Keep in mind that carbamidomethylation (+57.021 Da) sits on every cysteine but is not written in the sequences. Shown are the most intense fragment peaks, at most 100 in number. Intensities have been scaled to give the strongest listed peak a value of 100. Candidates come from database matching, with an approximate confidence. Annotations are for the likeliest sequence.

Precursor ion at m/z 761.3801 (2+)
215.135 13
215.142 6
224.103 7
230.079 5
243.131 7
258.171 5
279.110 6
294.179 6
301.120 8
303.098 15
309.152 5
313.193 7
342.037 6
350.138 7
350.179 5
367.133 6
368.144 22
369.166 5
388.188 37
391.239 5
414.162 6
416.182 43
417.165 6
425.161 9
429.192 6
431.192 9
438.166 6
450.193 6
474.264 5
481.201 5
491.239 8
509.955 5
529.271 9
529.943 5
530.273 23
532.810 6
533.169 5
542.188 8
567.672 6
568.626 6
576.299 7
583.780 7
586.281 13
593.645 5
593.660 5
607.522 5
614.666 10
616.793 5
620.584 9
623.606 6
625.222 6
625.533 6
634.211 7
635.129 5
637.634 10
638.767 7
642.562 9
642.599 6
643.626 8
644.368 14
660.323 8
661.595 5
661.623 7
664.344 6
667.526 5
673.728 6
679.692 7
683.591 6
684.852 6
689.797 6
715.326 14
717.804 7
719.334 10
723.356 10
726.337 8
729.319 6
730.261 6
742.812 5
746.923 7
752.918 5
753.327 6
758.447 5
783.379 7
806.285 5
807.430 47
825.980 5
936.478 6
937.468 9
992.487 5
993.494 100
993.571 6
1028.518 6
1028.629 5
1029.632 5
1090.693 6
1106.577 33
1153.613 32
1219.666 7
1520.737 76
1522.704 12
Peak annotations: 474.264 y_4, 644.368 y_6, 807.430 y_7, 936.478 y_8, 993.494 y_9, 1106.577 y_10, 1219.666 y_11, 303.098 b_2, 416.182 b_3, 529.271 b_4, 586.281 b_5, 715.326 b_6, 388.188 a_3
Best match: [+42.0106]-MELLGEYIGLEGR (99%)
PTMs: acetylation on the N-terminus | Share of listed intensity explained: 33% | Bond coverage: 7 of 12 | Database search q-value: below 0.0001 | Protein match: EKC/KEOPS complex subunit GON7 (GON7, P0C8B3) | Residues: 1-13 | Neutral mass: 1520.746 Da | Order not shown by the fragments: M1-E2, I8-G9, L10-R13

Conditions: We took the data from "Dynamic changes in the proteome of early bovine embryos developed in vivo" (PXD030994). The sample was obtained from Bos taurus. Sample conditions: strain: Holstein (donor dams); material: pooled embryos; setting: developed in vivo; time: blastocyst. For digestion, trypsin was used. What were the spectra measured on? timsTOF Pro.